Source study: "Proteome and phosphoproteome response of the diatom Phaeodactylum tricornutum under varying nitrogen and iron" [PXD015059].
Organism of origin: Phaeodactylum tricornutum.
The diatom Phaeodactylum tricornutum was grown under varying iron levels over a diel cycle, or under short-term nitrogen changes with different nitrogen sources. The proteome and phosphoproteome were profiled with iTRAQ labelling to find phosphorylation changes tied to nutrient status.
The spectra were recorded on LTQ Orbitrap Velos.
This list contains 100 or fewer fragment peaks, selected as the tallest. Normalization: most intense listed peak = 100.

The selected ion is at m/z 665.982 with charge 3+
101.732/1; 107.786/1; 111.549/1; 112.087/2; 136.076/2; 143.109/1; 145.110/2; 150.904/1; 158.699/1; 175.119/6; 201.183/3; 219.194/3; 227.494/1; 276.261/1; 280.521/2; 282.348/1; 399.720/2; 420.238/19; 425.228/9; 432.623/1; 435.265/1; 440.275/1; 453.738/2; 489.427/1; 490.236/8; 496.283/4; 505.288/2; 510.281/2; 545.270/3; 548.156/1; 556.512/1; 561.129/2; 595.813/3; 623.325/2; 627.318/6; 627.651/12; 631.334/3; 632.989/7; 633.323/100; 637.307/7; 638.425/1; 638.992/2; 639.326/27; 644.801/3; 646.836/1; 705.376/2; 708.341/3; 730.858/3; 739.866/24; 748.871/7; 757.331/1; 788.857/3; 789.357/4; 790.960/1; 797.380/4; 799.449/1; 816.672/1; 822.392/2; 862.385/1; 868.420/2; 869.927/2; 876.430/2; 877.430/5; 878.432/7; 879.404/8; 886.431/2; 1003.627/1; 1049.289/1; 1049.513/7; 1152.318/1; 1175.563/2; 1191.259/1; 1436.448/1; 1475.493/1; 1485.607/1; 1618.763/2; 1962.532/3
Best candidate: [iTRAQ8plex]-DFRGS[Phospho]GIGNAFGGSNR
Probability: 99%
Modifications: an iTRAQ 8-plex tag on the N-terminus and phosphorylation on S5; Formula: C74[13C]7H127N27[15N]O29P; Cleavages seen: 8 of 15; Residues the ladder does not order: F2-S5, G6-I7, G12-N15
Fragment annotation: {"112.09": "Imm-R-17", "175.12": "y1", "420.24": "b1", "425.23": "b5-98(2+)", "453.74": "b6-98(2+)", "490.24": "y5", "510.28": "b7-98(2+)", "595.81": "b9-98(2+)", "631.33": "b10-98(2+)", "633.32": "p-98(3+)", "637.31": "y6", "644.80": "b9(2+)", "708.34": "y7", "739.87": "y15-98(2+)", "788.86": "y15(2+)", "789.36": "y15(2+) isotope", "822.39": "y8", "862.39": "y9-17", "879.40": "y9", "1049.51": "y11", "1175.56": "y13-98"}